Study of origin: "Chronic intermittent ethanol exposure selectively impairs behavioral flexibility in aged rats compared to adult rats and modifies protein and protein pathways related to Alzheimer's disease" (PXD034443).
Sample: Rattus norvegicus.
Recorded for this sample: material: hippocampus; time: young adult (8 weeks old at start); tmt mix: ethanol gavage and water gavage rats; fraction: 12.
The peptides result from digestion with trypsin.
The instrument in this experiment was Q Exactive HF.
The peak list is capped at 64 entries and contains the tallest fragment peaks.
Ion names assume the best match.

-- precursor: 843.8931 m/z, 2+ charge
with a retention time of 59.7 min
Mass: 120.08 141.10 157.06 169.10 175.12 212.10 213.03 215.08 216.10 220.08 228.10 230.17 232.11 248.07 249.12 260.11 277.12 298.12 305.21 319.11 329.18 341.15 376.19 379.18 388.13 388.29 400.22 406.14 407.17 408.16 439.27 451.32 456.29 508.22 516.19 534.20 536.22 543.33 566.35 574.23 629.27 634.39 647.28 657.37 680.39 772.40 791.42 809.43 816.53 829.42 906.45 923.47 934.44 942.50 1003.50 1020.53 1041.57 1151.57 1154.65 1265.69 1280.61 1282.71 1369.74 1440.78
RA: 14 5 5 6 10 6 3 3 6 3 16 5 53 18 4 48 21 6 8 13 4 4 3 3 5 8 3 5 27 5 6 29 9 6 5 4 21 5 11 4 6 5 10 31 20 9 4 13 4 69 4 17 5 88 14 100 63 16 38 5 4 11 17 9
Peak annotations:
* 451.32 = y1+
* 566.35 = y2+
* 680.39 = y3+
* 809.43 = y4+
* 923.47 = y5+
* 1020.53 = y6+
* 1151.57 = y7+
* 1280.61 = y8+
* 260.11 = b2+
* 407.17 = b3+
* 536.22 = b4+
* 791.42 = y4-H2O+
* 906.45 = y5-NH3+
* 1003.50 = y6-NH3+
* 232.11 = a2+
* 379.18 = a3+
* 508.22 = a4+
* 212.10 = internal PN
* 249.12 = internal FE-CO
* 277.12 = internal FE
* 341.15 = internal PNE
* 376.19 = internal VFE
* 408.16 = internal FEM
* 120.08 = imm. F
* 305.21 = tag ion
What it could be: {"C[Carbamidomethyl]VFEMPNENDK[TMTpro]": "99%"}
Molecular formula: C65[13C]7H112N16[15N]2O24S2 | Theoretical neutral mass: 1685.7714 Da | Error: +0.2 ppm | Bonds covered: 9 of 10 | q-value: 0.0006 | Precursor neutral mass: 1685.772 Da